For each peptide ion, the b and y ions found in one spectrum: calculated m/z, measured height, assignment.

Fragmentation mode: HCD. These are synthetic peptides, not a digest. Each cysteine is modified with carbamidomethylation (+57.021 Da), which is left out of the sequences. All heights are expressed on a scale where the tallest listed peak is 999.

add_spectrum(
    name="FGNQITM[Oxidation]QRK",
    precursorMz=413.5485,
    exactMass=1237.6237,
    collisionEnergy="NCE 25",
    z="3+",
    mz=np.array([205.097, 319.140, 340.181, 396.723, 431.272, 447.199, 460.753, 517.774, 546.285, 578.308, 679.356, 792.440]),
    relInt=np.array([100, 20, 50, 60, 20, 30, 80, 290, 999, 40, 110, 50]),
    assignment=["b2", "b3", "y5++", "y6++", "y3", "b4", "y7++", "y8++", "y9++", "y4", "y5", "y6"]
)

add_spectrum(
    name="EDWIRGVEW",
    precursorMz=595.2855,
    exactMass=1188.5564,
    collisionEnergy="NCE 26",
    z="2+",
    mz=np.array([205.097, 245.077, 334.140, 431.156, 473.251, 490.230, 493.241, 544.240, 646.331, 700.341, 757.363, 759.415, 856.431, 945.494, 985.474, 1060.521]),
    relInt=np.array([939, 130, 180, 110, 90, 20, 40, 10, 370, 100, 30, 320, 519, 320, 999, 70]),
    assignment=["y1", "b2", "y2", "b3", "y7++", "y4", "b8++", "b4", "y5", "b5", "b6", "y6", "b7", "y7", "b8", "y8"]
)

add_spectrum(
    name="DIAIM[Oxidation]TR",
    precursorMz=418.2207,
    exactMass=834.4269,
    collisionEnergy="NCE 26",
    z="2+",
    mz=np.array([175.119, 229.118, 268.647, 276.167, 300.155, 304.165, 423.202, 536.286, 607.323]),
    relInt=np.array([20, 260, 20, 40, 70, 40, 170, 210, 999]),
    assignment=["y1", "b2", "y4++", "y2", "b3", "y5++", "y3", "y4", "y5"]
)

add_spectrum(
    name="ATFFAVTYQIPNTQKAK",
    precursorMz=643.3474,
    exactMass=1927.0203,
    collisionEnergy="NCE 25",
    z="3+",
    mz=np.array([173.092, 320.160, 393.727, 450.269, 467.229, 514.298, 538.266, 595.830, 637.334, 646.354, 695.888, 731.407, 786.447, 804.941, 878.475, 899.531, 928.999, 1027.589, 1190.653, 1291.700]),
    relInt=np.array([170, 50, 80, 10, 50, 20, 40, 80, 190, 330, 450, 999, 410, 999, 869, 80, 50, 60, 40, 40]),
    assignment=["b2", "b3", "y7++", "y8++", "b4", "y9++", "b5", "y10++", "b6", "y11++", "y12++", "y13++", "y7", "y14++", "y15++", "y8", "y16++", "y9", "y10", "y11"]
)

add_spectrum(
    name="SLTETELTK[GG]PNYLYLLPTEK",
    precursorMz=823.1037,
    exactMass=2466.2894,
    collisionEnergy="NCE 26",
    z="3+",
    mz=np.array([147.113, 201.123, 302.171, 431.214, 474.256, 532.261, 587.340, 661.304, 675.869, 700.424, 746.370, 774.388, 796.938, 847.462, 863.487, 875.436, 904.004, 968.525, 976.571, 1019.049, 1083.570, 1117.573, 1134.094, 1139.635, 1253.678, 1350.730]),
    relInt=np.array([30, 380, 130, 60, 969, 100, 410, 90, 509, 410, 70, 90, 370, 210, 999, 110, 150, 100, 330, 240, 90, 150, 260, 140, 80, 879]),
    assignment=["y1", "b2", "b3", "b4", "y4", "b5", "y5", "b6", "y11++", "y6", "b12++", "b7", "y12++", "y13++", "y7", "b8", "y14++", "y15++", "y8", "y16++", "y17++", "b9", "y18++", "y9", "y10", "y11"]
)

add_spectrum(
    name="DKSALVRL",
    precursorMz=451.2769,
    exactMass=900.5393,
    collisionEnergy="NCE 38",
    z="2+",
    mz=np.array([132.102, 244.129, 288.203, 331.161, 387.271, 393.763, 402.198, 500.355, 571.393, 658.425]),
    relInt=np.array([10, 370, 80, 110, 170, 30, 20, 200, 360, 999]),
    assignment=["y1", "b2", "y2", "b3", "y3", "y7++", "b4", "y4", "y5", "y6"]
)

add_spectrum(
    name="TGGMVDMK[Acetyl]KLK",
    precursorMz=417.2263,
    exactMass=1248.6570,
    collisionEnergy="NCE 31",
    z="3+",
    mz=np.array([147.113, 159.076, 216.098, 260.197, 279.702, 345.223, 347.138, 388.292, 402.736, 452.270, 517.790, 546.301, 558.397, 574.812, 689.438, 804.465, 903.533, 1034.574]),
    relInt=np.array([230, 280, 180, 130, 20, 150, 20, 210, 110, 260, 90, 140, 290, 220, 360, 999, 480, 10]),
    assignment=["y1", "b2", "b3", "y2", "y4++", "y5++", "b4", "y3", "y6++", "y7++", "y8++", "y9++", "y4", "y10++", "y5", "y6", "y7", "y8"]
)

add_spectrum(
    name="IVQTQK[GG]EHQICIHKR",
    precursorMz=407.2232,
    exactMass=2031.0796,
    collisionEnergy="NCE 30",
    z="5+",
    mz=np.array([175.119, 213.160, 220.640, 277.182, 303.214, 341.218, 357.197, 364.535, 407.549, 413.739, 440.273, 442.266, 477.769, 488.261, 531.612, 546.298, 553.357, 564.630, 577.298, 610.819, 713.388, 731.888, 795.918, 826.472, 954.530, 1091.589]),
    relInt=np.array([729, 330, 210, 40, 470, 70, 230, 240, 100, 300, 989, 50, 330, 340, 50, 979, 519, 440, 330, 440, 999, 619, 140, 519, 260, 50]),
    assignment=["y1", "b2", "y3++", "y4++", "y2", "b3", "y5++", "y8+++", "y9+++", "y6++", "y3", "b4", "y7++", "y10+++", "b12+++", "y8++", "y4", "y12+++", "b13+++", "y9++", "y5", "y10++", "y11++", "y6", "y7", "y8"]
)

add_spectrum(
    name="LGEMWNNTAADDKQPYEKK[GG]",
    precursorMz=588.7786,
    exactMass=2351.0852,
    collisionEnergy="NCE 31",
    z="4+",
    mz=np.array([171.113, 261.156, 300.155, 389.251, 389.708, 431.196, 517.785, 518.293, 575.299, 617.275, 632.812, 641.306, 668.331, 681.357, 703.849, 731.318, 754.373, 778.409, 811.394, 845.361, 868.416, 906.468, 961.456, 1017.446, 1034.563]),
    relInt=np.array([320, 240, 390, 210, 160, 160, 70, 190, 210, 100, 250, 20, 779, 80, 869, 110, 260, 999, 140, 70, 110, 60, 70, 20, 30]),
    assignment=["b2", "y1", "b3", "y2", "y5++", "b4", "y7++", "y3", "y8++", "b5", "y9++", "y15+++", "y10++", "y4", "y11++", "b6", "y12++", "y5", "y13++", "b7", "y14++", "y6", "y15++", "b9", "y7"]
)

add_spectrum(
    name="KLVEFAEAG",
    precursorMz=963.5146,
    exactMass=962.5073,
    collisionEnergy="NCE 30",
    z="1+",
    mz=np.array([341.255, 470.297, 617.366, 688.403, 817.445, 888.483]),
    relInt=np.array([490, 519, 619, 919, 999, 839]),
    assignment=["b3", "b4", "b5", "b6", "b7", "b8"]
)

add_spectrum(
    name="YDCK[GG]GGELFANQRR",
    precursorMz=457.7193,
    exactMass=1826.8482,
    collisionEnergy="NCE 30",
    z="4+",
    mz=np.array([175.119, 279.098, 302.175, 322.683, 396.217, 439.128, 452.759, 463.916, 517.281, 545.791, 555.602, 574.302, 644.359, 695.371, 924.352]),
    relInt=np.array([60, 70, 10, 80, 370, 40, 390, 10, 180, 290, 10, 999, 10, 110, 10]),
    assignment=["y1", "b2", "y7+++", "y5++", "y6++", "b3", "y7++", "y11+++", "y8++", "y9++", "y13+++", "y10++", "y5", "y11++", "b7"]
)

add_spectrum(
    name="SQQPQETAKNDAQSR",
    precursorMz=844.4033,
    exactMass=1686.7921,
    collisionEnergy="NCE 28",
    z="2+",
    mz=np.array([216.098, 262.151, 344.156, 390.210, 461.247, 569.268, 576.274, 624.302, 672.829, 690.317, 698.310, 736.858, 799.358, 800.887, 818.411, 870.395, 889.449, 990.496, 998.490, 1112.533, 1119.539, 1227.560, 1247.597, 1344.650, 1472.709]),
    relInt=np.array([180, 30, 170, 10, 150, 10, 30, 10, 999, 90, 40, 220, 10, 10, 90, 30, 90, 130, 10, 10, 70, 80, 30, 370, 10]),
    assignment=["b2", "y2", "b3", "y3", "y4", "b5", "y5", "y11++", "y12++", "y6", "b6", "y13++", "b7", "y14++", "y7", "b8", "y8", "y9", "b9", "b10", "y10", "b11", "y11", "y12", "y13"]
)

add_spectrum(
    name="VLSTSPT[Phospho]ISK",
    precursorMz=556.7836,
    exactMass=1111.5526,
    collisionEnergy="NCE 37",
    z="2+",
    mz=np.array([147.113, 213.160, 234.145, 300.192, 313.151, 347.229, 625.296, 712.328, 813.375, 900.407]),
    relInt=np.array([929, 999, 390, 110, 130, 350, 260, 290, 220, 519]),
    assignment=["y1", "b2", "y2", "b3", "y5++", "y3", "y5", "y6", "y7", "y8"]
)